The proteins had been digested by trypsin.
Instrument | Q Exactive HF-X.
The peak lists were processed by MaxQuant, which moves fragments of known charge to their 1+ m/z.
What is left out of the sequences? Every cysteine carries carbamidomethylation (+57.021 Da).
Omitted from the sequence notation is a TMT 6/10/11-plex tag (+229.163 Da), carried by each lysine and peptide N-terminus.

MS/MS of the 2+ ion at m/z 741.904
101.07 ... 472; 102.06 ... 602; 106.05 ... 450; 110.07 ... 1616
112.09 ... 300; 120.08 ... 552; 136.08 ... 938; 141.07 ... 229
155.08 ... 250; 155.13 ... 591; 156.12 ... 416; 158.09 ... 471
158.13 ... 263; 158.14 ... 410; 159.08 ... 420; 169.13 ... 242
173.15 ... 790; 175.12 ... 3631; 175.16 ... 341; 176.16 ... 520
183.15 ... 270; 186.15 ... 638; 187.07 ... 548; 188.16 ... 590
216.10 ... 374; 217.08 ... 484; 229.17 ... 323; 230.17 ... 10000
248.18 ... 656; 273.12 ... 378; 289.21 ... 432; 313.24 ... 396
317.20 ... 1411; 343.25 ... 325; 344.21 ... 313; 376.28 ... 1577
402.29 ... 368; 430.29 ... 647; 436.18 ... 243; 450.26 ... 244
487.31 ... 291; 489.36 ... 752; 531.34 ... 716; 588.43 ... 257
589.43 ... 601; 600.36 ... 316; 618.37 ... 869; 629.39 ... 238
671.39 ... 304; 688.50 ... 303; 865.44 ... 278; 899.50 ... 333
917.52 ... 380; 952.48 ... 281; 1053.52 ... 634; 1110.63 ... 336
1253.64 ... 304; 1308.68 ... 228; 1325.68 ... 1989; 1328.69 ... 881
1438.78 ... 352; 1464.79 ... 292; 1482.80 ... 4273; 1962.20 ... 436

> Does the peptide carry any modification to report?
Nope.

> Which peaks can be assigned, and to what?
{"y1": 175.12, "y7": 865.44, "y8": 952.48, "y9": 1053.52, "b1": 317.20, "b2": 430.29, "b3": 531.34, "b4": 618.37, "b7": 917.52, "y1-NH3": 158.09, "y2-NH3": 273.12, "y3-NH3": 436.18, "b4-H2O": 600.36, "b7-H2O": 899.50, "a1": 289.21, "a2": 402.29, "precursor": 1482.80, "R-NH3 immonium": 112.09, "Y immonium": 136.08, "cleaved tag": 230.17}

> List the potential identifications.
SITSPTTLYDR
ID confidence: 99%
Close rivals: none

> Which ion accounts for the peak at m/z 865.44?
Identity of m/z 865.44: y7 - the last 7 residues (PTTLYDR), charge 1+.

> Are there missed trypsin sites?
None present.

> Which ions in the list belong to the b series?
b1, b2, b3, b4 and b7.